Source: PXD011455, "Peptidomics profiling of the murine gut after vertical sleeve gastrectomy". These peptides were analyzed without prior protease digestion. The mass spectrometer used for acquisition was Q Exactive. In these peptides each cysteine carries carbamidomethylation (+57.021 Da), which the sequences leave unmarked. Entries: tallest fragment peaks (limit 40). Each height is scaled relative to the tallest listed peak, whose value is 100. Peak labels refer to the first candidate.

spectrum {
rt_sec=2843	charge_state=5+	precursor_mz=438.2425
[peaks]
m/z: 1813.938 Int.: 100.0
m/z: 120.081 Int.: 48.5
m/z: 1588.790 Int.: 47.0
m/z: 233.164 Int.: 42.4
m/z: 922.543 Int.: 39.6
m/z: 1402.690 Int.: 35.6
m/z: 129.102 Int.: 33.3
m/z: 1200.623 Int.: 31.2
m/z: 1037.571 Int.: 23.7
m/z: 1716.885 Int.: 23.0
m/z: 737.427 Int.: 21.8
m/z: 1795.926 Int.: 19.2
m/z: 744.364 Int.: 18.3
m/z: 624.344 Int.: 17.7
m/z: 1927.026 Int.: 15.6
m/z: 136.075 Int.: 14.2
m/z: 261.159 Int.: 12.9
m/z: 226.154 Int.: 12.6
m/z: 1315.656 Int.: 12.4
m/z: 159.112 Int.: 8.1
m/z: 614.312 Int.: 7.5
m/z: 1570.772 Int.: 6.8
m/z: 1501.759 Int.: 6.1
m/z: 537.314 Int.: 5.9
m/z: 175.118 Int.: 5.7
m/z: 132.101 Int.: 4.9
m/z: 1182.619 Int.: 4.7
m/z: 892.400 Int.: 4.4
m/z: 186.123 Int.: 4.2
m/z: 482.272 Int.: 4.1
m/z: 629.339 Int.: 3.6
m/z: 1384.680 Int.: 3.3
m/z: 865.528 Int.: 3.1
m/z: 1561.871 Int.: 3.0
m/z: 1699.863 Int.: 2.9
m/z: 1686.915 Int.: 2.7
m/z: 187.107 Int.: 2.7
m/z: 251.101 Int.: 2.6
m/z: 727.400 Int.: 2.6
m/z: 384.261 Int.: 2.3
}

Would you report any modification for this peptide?
No, nothing to report.

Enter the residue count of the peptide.
Residue count: 19.

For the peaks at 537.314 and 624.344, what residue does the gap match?
The gap is 87.030, which matches serine (S), residue mass 87.032.

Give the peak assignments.
Imm-F: 120.081
Imm-Y: 136.075
int(SV-28): 159.112
y1: 175.118
int(GK): 186.123
int(SV): 187.107
int(PK): 226.154
a2: 233.164
b2: 261.159
y4: 537.314
int(PKSVSD): 614.312
y5: 624.344
y6: 737.427
y7: 865.528
y8: 922.543
y9: 1037.571
y10-18: 1182.619
y10: 1200.623
y11: 1315.656
y12-18: 1384.680
y12: 1402.690
y13: 1501.759
y14-18: 1570.772
y14: 1588.790
y15-17: 1699.863
y15: 1716.885
y16-18: 1795.926
y16: 1813.938
y17: 1927.026

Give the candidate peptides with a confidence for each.
#1 LFLPKSVSDYDGKLSSFKR (0.99)

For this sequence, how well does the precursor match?
The expected m/z is 438.2420, making the error +1.2 ppm.